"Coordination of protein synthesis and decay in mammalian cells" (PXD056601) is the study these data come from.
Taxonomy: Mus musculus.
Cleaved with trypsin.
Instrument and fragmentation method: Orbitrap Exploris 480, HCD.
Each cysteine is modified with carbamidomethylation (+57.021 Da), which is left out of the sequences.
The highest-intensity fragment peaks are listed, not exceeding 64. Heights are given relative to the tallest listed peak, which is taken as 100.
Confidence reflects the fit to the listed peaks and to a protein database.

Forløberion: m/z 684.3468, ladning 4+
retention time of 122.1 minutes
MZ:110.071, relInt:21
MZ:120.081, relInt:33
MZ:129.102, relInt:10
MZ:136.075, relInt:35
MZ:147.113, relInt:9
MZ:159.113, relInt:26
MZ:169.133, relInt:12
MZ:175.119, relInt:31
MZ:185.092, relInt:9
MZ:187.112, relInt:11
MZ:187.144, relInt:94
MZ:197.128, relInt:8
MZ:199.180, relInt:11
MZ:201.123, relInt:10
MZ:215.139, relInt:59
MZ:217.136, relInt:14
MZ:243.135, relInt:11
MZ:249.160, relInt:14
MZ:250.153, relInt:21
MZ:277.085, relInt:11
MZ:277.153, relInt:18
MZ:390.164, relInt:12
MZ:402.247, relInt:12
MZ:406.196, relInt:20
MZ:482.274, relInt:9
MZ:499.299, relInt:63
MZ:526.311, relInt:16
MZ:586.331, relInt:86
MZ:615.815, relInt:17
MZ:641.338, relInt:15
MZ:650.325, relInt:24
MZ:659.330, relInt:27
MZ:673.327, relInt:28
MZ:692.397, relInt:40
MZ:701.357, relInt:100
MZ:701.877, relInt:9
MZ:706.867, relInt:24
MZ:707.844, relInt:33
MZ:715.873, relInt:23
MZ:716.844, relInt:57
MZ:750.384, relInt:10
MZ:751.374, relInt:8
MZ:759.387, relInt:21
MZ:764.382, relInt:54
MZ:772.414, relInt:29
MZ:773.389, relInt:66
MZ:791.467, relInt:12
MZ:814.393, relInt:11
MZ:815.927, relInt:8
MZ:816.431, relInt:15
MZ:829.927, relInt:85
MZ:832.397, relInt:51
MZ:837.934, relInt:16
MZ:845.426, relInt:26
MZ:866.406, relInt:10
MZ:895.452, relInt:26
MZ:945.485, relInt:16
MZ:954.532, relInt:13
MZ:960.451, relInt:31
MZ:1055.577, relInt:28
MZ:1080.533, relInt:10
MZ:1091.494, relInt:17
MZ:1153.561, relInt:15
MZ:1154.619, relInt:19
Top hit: DPGEVRPDITHQSLLMLMDSPLNR 99%
Calculated monoisotopic mass: 2733.3578 Da
Mass error: +0.1 ppm
Explained intensity: 60%
Bonds covered: 15 of 23
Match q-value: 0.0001
Source protein: Ribosomal RNA small subunit methyltransferase NEP1 (Emg1, O35130)
Position in protein: 79-102
Taxon: Mus musculus
Measured neutral mass: 2733.358 Da
Order taken from the database: D1-P7, I9-T10, L22-N23
Ions assigned: 701.357 y6, 187.144 int IT-CO, 586.331 y5, 829.927 b15^2+, 773.389 b14^2+, 499.299 y4, 215.139 int IT, 716.844 b13^2+, 764.382 b14-H2O^2+, 832.397 y7, 707.844 b13-H2O^2+, 175.119 y1, 673.327 b12^2+, 895.452 b16^2+, 250.153 y4^2+, 759.387 y13^2+, 110.071 imm. H, 945.485 y8, 402.247 y3, 814.393 y7-H2O, 750.384 y13-H2O^2+, 1080.533 b10, 866.406 b8, 201.123 int SL, 185.092 a2, 482.274 y4-NH3, 751.374 b7, 197.128 int IT-H2O